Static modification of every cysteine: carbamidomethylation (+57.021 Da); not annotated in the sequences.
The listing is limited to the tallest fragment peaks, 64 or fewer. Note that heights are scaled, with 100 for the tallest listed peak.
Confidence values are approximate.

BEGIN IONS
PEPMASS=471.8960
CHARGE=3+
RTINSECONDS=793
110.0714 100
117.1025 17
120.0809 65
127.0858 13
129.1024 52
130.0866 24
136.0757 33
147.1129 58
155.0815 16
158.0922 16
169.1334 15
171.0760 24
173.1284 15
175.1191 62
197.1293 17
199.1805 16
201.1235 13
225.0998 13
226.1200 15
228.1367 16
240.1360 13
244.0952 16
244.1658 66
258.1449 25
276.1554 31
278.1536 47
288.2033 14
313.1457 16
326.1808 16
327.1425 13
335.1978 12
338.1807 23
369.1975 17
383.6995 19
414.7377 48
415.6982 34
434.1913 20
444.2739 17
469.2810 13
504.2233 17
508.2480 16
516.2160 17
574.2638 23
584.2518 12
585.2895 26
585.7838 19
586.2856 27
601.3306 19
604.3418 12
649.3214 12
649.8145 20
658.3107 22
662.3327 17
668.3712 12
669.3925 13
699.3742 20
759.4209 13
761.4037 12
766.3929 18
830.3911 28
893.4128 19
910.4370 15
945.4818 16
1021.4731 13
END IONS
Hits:
* HSQYHVDASLEK, firm, 99%
Chemical formula: C61H92N18O21 | Theoretical neutral mass: 1412.6684 Da | Precursor error: -1.6 ppm | Matched intensity: 31% | Source protein: Serine/threonine-protein phosphatase PGAM5, mitochondrial (PGAM5, E1BIE7) | Species: Bos taurus | Observed mass: 1412.666 Da | Order taken from the database: H1-S2, Q3-Y4, A8-L10
Fragment matches: 147.1129 = y1 +K, 276.1554 = y2 +E, 662.3327 = y6, 761.4037 = y7 +V, 225.0998 = b2 +HS, 516.2160 = b4 +QY, 327.1425 = b5(2+) +H, 434.1913 = b7(2+) +VD, 129.1024 = y1-H2O, 130.0866 = y1-NH3, 258.1449 = y2-H2O, 586.2856 = y10-H2O(2+), 504.2233 = b9-H2O(2+), 110.0714 = imm. H, 136.0757 = imm. Y

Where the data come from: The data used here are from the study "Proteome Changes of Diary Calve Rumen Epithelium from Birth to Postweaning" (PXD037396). In terms of species, the sample is from Bos taurus. The sample: strain: Holstein; material: rumen epithelium. Digestion enzyme: trypsin. Spectra from Q Exactive HF, fragmentation method HCD.